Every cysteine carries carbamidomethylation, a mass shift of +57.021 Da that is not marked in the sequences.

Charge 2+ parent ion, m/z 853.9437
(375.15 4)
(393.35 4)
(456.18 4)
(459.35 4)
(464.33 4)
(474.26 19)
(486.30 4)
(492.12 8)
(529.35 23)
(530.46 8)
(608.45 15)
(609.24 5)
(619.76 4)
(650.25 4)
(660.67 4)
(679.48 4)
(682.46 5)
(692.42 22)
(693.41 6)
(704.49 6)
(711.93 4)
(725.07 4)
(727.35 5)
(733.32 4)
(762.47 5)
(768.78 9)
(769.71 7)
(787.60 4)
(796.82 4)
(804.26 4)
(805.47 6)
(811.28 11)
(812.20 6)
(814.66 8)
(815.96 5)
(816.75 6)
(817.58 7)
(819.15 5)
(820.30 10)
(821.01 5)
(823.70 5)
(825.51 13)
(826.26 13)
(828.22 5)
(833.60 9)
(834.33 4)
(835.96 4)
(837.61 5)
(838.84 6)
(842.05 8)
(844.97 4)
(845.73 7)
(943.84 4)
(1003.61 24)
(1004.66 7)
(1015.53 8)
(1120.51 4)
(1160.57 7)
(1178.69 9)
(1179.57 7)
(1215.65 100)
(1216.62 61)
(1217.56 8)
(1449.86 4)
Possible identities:
1. AVSSFPDPTLYPLGSR, probability 90%
Source protein: Vascular endothelial growth factor receptor 1 (FLT1, A0A8C0NYS8); Position in protein: 434-449; Protein's organism: Canis lupus; Precursor neutral mass: 1705.873 Da; Residues the ladder does not order: A1-V2, S4-F5, P6-D7, P8-T9, P12-R16
Annotated peaks: 464.33 = a5 | 474.26 = b5-H2O | 529.35 = y5 | 530.46 = y5 isotope | 608.45 = y11++ | 692.42 = y6 | 693.41 = y6 isotope | 704.49 = b7 | 768.78 = y14++ | 805.47 = y7 | 844.97 = precursor-H2O++ | 1003.61 = y9 | 1004.66 = y9 isotope | 1015.53 = b10 | 1160.57 = b11-H2O | 1178.69 = b11 | 1179.57 = b11 isotope | 1215.65 = y11 | 1216.62 = y11 isotope | 1449.86 = y13

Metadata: The sample material stems from Canis lupus familiaris. The protease here was trypsin. Spectrometer: LTQ Orbitrap Elite. Fragment m/z values are accurate only to about 0.5.